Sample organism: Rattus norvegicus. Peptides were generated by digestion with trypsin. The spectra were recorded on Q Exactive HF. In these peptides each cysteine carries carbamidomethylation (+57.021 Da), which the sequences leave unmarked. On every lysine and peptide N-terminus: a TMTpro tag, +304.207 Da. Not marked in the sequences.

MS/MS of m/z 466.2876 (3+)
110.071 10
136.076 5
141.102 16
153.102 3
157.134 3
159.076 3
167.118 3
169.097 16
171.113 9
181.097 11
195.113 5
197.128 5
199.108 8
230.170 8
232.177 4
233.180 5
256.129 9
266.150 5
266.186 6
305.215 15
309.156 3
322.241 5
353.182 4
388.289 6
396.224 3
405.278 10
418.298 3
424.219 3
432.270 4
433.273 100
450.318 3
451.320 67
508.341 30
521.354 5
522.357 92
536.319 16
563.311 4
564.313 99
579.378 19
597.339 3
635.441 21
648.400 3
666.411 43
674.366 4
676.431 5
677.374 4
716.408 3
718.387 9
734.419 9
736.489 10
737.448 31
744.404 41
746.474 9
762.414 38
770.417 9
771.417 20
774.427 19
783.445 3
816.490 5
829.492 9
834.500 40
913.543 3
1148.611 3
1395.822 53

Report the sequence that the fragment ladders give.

The precursor ion at m/z 466.2876 carries charge 3+, so its neutral mass is 1395.841 Da.

The y series goes from the C-terminus, and its starting value is water plus a proton (19.018):
y1 451.320: +432.302 = K(+304.21)
y2 522.357: +71.037 = A
y3 635.441: +113.084 = L/I
y4 736.489: +101.048 = T
Remainder from the last y ion to MH+: 660.36 = an open gap

b series, N-terminal end first, starting from the mass of a proton (1.007):
b1 433.273: +432.266 = Q with the terminal +304.21
b2 564.313: +131.040 = M
b4 762.414: +198.101 = maybe P + T; order not shown
Last b -> MH+ - H2O (whole peptide): 616.42 = an open gap

Between the cleavages of b 564.313 and y 736.489, by the precursor mass: 97.05 = P

The peptide that matches is QMPTIAK, with a calculated mass of 1395.841 Da. The mass differences alone cannot distinguish L from I.

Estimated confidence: 0.99
Assigned peaks: y1 at 451.32, y2 at 522.36, y3 at 635.44, y4 at 736.49, b1 at 433.27, b2 at 564.31, b4 at 762.41, b4-H2O at 744.40, a1 at 405.28, a2 at 536.32, a4 at 734.42, int PT-CO at 171.11, int PT-H2O at 181.10, int PT at 199.11, intact tag at 305.22